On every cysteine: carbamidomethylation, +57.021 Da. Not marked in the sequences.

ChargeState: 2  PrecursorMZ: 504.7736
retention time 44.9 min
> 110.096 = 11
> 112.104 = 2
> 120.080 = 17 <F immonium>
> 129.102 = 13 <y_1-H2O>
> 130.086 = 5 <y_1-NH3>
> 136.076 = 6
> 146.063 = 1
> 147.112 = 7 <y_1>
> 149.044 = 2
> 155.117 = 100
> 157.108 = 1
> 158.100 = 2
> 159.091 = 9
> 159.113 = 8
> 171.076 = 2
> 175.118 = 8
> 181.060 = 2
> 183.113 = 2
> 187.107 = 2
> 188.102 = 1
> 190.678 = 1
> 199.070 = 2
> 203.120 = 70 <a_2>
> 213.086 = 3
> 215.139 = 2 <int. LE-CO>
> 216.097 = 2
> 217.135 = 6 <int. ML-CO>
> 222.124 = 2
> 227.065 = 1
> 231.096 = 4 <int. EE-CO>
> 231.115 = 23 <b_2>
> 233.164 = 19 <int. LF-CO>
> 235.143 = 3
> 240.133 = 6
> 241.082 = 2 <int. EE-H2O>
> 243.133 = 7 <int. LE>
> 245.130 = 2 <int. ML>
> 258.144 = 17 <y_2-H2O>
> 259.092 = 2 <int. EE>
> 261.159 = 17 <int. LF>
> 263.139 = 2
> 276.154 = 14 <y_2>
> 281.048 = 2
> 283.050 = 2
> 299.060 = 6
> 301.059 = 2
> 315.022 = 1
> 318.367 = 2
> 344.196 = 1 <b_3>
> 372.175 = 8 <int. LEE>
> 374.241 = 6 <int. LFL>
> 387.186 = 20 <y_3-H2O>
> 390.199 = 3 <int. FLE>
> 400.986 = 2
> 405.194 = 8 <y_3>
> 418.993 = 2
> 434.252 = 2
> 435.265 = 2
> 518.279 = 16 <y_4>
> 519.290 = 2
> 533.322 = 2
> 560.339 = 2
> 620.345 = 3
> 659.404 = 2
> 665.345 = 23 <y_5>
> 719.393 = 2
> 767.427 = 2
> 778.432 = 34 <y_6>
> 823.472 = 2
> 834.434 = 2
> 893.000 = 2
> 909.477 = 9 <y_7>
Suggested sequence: VMLFLEEK (prob. 99%)
Modifications: none
Elemental formula: C47H77N9O13S
Error: -3.5 ppm
Bond coverage: 7 of 7
Measured neutral mass: 1007.533 Da
Order taken from the database: none

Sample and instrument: The sample comes from Homo sapiens. Acquired with HCD fragmentation.